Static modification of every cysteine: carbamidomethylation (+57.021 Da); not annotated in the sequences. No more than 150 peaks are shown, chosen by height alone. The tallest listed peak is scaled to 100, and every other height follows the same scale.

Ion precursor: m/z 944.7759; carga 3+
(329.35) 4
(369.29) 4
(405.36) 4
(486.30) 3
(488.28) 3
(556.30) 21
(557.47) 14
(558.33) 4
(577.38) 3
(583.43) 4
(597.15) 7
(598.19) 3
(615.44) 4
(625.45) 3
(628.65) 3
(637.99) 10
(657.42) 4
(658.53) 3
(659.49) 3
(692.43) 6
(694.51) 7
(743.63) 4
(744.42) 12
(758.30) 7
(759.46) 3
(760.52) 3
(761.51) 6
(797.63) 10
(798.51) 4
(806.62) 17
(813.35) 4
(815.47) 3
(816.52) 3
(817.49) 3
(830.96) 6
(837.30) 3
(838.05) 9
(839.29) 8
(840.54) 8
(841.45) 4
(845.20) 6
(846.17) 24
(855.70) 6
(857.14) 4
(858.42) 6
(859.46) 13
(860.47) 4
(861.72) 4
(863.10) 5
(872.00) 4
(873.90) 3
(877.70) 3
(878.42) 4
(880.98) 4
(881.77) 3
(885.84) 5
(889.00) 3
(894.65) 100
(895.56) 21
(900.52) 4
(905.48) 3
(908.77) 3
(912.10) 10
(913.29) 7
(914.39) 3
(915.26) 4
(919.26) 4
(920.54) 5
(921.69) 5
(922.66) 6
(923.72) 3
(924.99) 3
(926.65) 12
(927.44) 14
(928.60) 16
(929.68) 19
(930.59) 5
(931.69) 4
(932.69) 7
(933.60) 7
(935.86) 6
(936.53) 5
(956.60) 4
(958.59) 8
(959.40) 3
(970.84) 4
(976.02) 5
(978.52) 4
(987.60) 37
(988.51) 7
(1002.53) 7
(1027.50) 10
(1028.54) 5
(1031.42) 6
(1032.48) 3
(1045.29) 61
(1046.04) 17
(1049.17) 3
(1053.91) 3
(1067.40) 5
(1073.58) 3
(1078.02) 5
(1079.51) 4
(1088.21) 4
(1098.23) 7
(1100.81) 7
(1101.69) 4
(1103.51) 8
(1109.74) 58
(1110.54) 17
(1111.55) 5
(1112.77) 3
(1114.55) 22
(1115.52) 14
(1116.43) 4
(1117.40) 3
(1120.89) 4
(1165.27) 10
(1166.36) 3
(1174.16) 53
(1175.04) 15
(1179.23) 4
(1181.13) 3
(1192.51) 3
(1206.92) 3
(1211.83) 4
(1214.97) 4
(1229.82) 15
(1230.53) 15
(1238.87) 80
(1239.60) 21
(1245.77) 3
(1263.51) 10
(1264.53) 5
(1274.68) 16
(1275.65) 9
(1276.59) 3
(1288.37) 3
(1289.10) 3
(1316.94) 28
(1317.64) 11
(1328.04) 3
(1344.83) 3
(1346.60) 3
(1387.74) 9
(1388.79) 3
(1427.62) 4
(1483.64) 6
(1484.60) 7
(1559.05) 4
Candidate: VTGVEEEDVSPGFVLCPSNSLCHTAK
Chance of being right: 99%
Modified residues: only the fixed ones; Calculated monoisotopic mass: 2831.3106 Da; Precursor error: -1.7 ppm; Precursor neutral mass: 2831.306 Da; Order taken from the database: G3-V4, G12-F13, P17-N19, S20-K26
Marked peaks: 486.30 [b(5)], 615.44 [b(6)], 637.99 [y(11)^2+], 744.42 [b(7)], 816.52 [y(7)], 846.17 [y(15)^2+], 859.46 [b(8)], 860.47 [b(8) 13C], 894.65 [y(16)^2+], 912.10 [y(25)^3+], 958.59 [b(9)], 959.40 [b(9) 13C], 987.60 [y(18)^2+], 1027.50 [b(10)-H2O], 1028.54 [b(10)-H2O 13C], 1045.29 [y(19)^2+], 1109.74 [y(20)^2+], 1114.55 [y(10)], 1115.52 [y(10) 13C], 1165.27 [y(21)-H2O^2+], 1174.16 [y(21)^2+], 1229.82 [y(22)-H2O^2+], 1238.87 [y(22)^2+], 1274.68 [y(11)], 1275.65 [y(11) 13C], 1316.94 [y(24)^2+], 1346.60 [b(13)], 1387.74 [y(12)], 1388.79 [y(12) 13C]

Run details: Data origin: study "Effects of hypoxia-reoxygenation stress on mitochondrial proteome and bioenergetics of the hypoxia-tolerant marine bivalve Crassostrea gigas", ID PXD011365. Organism: Magallana gigas. Recorded for this sample: material: gill mitochondria; extract: phosphoprotein-enriched mitochondrial proteins. Enzymatic digestion was performed using trypsin. Low-resolution MS/MS; allow 0.5 m/z on fragment masses.